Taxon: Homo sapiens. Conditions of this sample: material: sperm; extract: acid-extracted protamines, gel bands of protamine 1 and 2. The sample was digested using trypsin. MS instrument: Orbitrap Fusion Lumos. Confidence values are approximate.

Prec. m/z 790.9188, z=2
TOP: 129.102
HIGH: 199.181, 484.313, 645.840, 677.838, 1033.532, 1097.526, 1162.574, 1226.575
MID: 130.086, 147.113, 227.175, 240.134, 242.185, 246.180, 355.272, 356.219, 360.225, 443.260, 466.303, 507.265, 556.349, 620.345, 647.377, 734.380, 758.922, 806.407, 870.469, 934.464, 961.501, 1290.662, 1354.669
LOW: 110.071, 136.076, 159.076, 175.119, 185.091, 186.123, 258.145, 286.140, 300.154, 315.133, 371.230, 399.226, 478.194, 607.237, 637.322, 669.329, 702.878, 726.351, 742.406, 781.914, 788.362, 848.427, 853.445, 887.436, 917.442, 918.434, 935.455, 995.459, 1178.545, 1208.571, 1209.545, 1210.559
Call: LLKEYQE[+57.0215]LM[+15.9949]NVK (probable)
Mods: carbamidomethylation on E7 and oxidation on M9
Calculated monoisotopic mass: 1579.8280 Da
Mass error: -3.1 ppm
Bonds covered: 11 of 11
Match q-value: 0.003
Residues the ladder does not order: none
Assignments:
mz,ion
147.113,y1
246.180,y2
360.225,y3
507.265,y4
620.345,y5
806.407,y6
934.464,y7
1097.526,y8
1226.575,y9
1354.669,y10
677.838,y10²⁺
734.380,y11²⁺
227.175,b2
355.272,b3
484.313,b4
647.377,b5
961.501,b7
129.102,y1-H2O
130.086,y1-NH3
443.260,y4-CH4SO
556.349,y5-CH4SO
742.406,y6-CH4SO
870.469,y7-CH4SO
917.442,y7-NH3
1033.532,y8-CH4SO
1162.574,y9-CH4SO
1208.571,y9-H2O
1209.545,y9-NH3
1290.662,y10-CH4SO
645.840,y10-CH4SO²⁺
669.329,y10-NH3²⁺
466.303,b4-H2O
199.181,a2
758.922,p-CH4SO²⁺
781.914,p-H2O²⁺
240.134,internal KE-H2O
242.185,internal LK
258.145,internal KE
300.154,internal E[+57.0215]L
315.133,internal QE[+57.0215]
371.230,internal LKE
478.194,internal YQE[+57.0215]
607.237,internal EYQE[+57.0215]
136.076,imm Y
1210.559,y9-NH3 13C